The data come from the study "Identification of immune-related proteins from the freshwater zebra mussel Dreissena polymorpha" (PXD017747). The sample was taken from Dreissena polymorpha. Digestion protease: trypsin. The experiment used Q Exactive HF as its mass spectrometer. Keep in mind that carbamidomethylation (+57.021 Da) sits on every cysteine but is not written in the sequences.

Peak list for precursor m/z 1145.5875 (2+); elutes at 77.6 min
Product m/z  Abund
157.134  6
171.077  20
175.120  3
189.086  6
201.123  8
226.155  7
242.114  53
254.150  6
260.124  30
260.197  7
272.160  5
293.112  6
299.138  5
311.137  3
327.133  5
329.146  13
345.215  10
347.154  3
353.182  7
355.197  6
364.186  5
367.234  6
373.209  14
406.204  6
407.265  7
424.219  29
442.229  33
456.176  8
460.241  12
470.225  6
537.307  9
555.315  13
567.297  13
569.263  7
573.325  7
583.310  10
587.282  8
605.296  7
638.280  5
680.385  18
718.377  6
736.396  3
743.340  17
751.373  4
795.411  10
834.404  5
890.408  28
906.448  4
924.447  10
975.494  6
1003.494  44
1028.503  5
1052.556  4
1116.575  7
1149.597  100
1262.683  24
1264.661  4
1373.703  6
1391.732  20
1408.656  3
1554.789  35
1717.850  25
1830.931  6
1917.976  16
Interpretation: STAISLYYEIPKEDLCFIK (99%)
Chemical formula: C106H164N22O32S
Precursor mass error: +0.1 ppm
Matched intensity: 75%
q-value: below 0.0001
Protein: Tr-type G domain-containing protein (DPMN_107685, A0A9D4K7C8)
Species: Dreissena polymorpha
Order not shown by the fragments: S1-T2, I18-K19
Fragment assignments:
ion	m/z
y9	1149.597
b3-H2O	242.114
y12	1554.789
b5-H2O	442.229
b3	260.124
y13	1717.850
y10	1262.683
b2-H2O	171.077
y11	1391.732
y5	680.385
internal-PKEDLC	743.340
y15	1917.976
b4	373.209
y4	567.297
b6-H2O	555.315
b5	460.241
y6	795.411
internal-PKEDL	583.310
a4	345.215
y7	924.447
internal-IS	201.123
internal-YYE	456.176
b6	573.325
y2	260.197
internal-LYYE	569.263
internal-PK	226.155
y3	407.265
internal-AIS-H2O	254.150
b4-H2O	355.197
internal-YE	293.112
y11-H2O	1373.703
y14	1830.931
internal-PKED	470.225
b2	189.086
b7-H2O	718.377
internal-SLY	364.186
b9	1028.503
internal-YY	327.133
internal-AIS	272.160
internal-YY-CO	299.138
y7-H2O	906.448
y8	1052.556
b7	736.396